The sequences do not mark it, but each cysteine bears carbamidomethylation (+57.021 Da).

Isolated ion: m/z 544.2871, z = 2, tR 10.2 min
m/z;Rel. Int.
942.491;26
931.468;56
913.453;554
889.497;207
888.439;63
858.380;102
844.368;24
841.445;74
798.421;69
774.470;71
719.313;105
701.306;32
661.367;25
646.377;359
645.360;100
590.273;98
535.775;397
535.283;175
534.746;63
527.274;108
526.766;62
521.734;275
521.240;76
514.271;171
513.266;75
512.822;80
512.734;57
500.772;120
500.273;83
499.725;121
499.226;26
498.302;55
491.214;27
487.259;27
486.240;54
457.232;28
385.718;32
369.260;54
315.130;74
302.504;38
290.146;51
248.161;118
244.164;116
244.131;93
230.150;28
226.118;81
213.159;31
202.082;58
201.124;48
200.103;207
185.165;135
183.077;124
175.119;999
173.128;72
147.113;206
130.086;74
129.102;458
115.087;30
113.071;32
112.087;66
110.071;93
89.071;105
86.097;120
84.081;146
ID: VLREYHDR (prob. 99%)
Modifications: none; Molecular formula: C47H74N16O14; Theoretical neutral mass: 1086.5570 Da; Matched intensity: 42%; Bonds covered: 6 of 7; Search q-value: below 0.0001; Order not fixed by the main ion series: V1-L2
Peak identities:
175.12,y1
290.15,y2
590.27,y4
719.31,y5
213.16,b2
369.26,b3
498.30,b4
661.37,b5
798.42,b6
913.45,b7
457.23,b7 2+
701.31,y5-H2O
858.38,y6-NH3
486.24,y7-NH3 2+
185.17,a2
535.28,p-H2O 2+
535.78,p-NH3 2+
86.10,imm(L/I)
110.07,imm(H)
112.09,imm(R-NH3)
Another precursor seems to contribute: AQDKPSTLTK, 2+, precursor 544.80. Ions: y1 147.11, b2 200.10, y2 248.16, b3 315.13, y6 646.38, y7 774.47, b8 841.45, y8 889.50, b9 942.49

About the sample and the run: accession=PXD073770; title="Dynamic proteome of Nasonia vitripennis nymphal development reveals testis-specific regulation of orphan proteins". Organism(s): Nasonia vitripennis. Digested with trypsin. The peptides were measured on Q Exactive HF.